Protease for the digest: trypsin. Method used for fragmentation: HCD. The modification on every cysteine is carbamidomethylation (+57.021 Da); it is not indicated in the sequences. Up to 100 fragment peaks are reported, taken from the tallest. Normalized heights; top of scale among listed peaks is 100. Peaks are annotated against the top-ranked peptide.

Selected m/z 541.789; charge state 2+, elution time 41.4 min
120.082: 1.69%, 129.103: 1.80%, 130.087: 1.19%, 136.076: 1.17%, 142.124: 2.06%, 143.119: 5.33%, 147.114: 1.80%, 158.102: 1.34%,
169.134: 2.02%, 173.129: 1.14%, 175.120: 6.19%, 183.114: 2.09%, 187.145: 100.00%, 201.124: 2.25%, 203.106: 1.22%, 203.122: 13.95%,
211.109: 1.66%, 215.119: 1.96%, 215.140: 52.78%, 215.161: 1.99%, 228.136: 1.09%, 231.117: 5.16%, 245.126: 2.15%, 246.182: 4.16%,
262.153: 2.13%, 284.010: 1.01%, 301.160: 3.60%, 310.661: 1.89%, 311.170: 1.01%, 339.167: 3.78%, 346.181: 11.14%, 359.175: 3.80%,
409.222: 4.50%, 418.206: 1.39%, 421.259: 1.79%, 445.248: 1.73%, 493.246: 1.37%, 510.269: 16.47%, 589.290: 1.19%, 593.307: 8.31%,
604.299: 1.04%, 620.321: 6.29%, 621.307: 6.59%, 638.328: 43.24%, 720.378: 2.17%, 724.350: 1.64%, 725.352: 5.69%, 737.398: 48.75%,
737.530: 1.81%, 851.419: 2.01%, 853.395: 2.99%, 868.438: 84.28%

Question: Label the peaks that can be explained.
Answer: immonium F (120.08); y1 (175.12); a2 (187.15); int. MV-CO (203.12); b2 (215.14); int. VQ (228.14); int. MV (231.12); y2-NH3 (245.13); y2 (262.15); y5-H2O++ (310.66); b3 (346.18); int. MVQ (359.18); y3 (409.22); b4 (445.25); y4-NH3 (493.25); y4 (510.27); y5-H2O (620.32); y5-NH3 (621.31); y5 (638.33); y6-NH3 (720.38); y6 (737.40); y7-NH3 (851.42); y7 (868.44)

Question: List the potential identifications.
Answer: TLMVQTFSR (prob. 0.99)

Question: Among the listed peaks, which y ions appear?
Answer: y1, y2, y3, y4, y5, y6 and y7.

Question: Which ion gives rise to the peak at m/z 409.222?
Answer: The ion y3 gives the peak at m/z 409.222; it corresponds to the last 3 residues (FSR), charge 1+.

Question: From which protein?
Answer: DEP domain-containing protein 1B (DEPDC1B, Q8WUY9), residues 354 to 362.